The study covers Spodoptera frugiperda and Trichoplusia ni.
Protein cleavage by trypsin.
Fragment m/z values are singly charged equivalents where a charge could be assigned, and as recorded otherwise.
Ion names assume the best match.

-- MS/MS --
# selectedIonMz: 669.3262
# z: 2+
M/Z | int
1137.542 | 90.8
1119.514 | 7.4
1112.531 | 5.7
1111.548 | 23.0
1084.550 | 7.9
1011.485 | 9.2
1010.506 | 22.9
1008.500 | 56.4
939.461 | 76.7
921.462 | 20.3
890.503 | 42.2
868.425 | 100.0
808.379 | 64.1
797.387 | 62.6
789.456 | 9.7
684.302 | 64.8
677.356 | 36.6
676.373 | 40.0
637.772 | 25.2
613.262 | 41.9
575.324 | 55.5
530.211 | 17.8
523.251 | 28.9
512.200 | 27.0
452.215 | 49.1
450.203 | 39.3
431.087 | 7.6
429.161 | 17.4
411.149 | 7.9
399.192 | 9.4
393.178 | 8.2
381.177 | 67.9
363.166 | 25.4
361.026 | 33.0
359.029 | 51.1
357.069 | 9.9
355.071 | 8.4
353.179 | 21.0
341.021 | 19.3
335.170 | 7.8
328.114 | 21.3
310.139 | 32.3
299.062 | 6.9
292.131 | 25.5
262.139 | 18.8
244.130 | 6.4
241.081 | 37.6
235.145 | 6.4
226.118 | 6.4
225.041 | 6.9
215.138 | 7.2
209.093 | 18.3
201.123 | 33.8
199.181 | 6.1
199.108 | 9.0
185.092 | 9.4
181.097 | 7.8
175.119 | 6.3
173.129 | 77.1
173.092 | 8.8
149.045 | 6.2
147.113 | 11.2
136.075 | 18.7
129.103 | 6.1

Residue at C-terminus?
K = lysine.

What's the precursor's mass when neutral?
With 1.00728 as the proton mass, (m/z − 1.00728) × 2 = 1336.638 Da.

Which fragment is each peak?
y1-H2O	129.10
imm(Y)	136.08
y1	147.11
int(TA)	173.09
a2	199.11
b2-H2O	209.09
y2-H2O	244.13
y2	262.14
int(AYG)	292.13
b3-H2O	310.14
b4-H2O	381.18
y3	393.18
b4	399.19
y4	450.20
b5-H2O	452.22
b6-H2O	523.25
y5	613.26
y6	684.30
y7	797.39
y8	868.43
y9-H2O	921.46
y9	939.46
y10	1010.51
y11	1111.55

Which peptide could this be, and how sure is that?
EPTAAALAYGMDK
Est. probability: 0.99

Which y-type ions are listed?
y1, y2, y3, y4, y5, y6, y7, y8, y9, y10 and y11.

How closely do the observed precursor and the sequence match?
That is an error of +3.4 ppm, since the calculated m/z is 669.3239.

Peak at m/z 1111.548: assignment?
m/z 1111.548 corresponds to y11, i.e. the last 11 residues (TAAALAYGMDK), charge 1+.

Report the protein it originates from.
Heat shock 70 kDa protein cognate 5 (LOC118278928, A0A5Q0TYX6, Spodoptera frugiperda), residues 229 to 241; number of other genes with the same peptide: 4.